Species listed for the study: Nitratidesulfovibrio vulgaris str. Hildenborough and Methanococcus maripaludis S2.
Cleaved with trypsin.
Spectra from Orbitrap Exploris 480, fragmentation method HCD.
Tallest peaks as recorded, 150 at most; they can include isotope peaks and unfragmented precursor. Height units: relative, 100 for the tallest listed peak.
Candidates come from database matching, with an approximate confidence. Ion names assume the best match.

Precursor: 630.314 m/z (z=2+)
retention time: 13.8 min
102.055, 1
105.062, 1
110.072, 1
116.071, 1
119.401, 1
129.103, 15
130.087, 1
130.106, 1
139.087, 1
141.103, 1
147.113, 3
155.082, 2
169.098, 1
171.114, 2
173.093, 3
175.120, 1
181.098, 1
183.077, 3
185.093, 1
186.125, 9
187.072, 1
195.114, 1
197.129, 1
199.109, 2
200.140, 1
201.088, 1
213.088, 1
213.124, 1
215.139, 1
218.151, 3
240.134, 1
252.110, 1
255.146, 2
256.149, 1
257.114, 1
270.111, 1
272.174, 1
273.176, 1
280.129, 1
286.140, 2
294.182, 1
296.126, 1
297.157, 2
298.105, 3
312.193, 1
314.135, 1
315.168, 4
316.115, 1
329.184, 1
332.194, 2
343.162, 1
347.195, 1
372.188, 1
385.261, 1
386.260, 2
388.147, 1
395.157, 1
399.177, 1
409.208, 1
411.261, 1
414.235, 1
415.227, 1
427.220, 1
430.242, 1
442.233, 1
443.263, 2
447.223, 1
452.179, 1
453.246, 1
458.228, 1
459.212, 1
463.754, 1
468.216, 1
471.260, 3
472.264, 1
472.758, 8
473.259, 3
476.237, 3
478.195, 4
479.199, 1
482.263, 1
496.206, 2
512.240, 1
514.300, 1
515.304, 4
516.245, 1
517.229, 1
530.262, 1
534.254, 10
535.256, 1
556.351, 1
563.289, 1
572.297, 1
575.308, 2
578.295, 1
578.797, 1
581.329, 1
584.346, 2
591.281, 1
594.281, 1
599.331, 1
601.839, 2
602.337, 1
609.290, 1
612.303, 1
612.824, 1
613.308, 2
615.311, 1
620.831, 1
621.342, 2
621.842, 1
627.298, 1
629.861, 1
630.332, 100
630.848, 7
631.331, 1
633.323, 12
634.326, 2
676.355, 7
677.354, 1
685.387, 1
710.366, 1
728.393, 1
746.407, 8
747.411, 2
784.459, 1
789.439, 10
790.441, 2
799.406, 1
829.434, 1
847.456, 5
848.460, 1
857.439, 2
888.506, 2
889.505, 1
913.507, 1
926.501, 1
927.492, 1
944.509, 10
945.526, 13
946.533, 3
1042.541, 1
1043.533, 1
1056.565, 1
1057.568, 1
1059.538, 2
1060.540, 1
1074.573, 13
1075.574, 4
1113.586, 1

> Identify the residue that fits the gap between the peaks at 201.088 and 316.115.
The gap amounts to 115.027; the matching residue is aspartate (D) at residue mass 115.027.

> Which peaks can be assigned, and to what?
147.11 y1 +K, 218.15 y2 +A, 332.19 y3 +N, 447.22 y4 +D, 534.25 y5 +S, 633.32 y6 +V, 746.41 y7 +L, 847.46 y8 +T, 944.51 y9 +P, 472.76 y9^2, 1059.54 y10 +D, 201.09 b2 +EA, 316.12 b3 +D, 627.30 b6 +PTL, 129.10 y1-18, 130.09 y1-17, 200.14 y2-18, 315.17 y3-17, 516.25 y5-18, 517.23 y5-17, 615.31 y6-18, 728.39 y7-18, 415.23 y8-18^2, 926.50 y9-18, 463.75 y9-18^2, 183.08 b2-18, 298.11 b3-18, 395.16 b4-18, 496.21 b5-18, 609.29 b6-18, 102.06 a1, 173.09 a2, 294.18 internal PTL-18, 296.13 internal DPT-18, 312.19 internal PTL, 314.14 internal DPT, 388.15 internal SDNA, 411.26 internal PTLV, 427.22 internal DPTL, 130.11 y1-18 M+1, 473.26 y9^2 M+1, 535.26 y5 M+1, 634.33 y6 M+1, 747.41 y7 M+1, 848.46 y8 M+1, 1060.54 y10 M+1

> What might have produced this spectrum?
EADPTLVSDNAK
Confidence: 0.99
Other candidates: n/a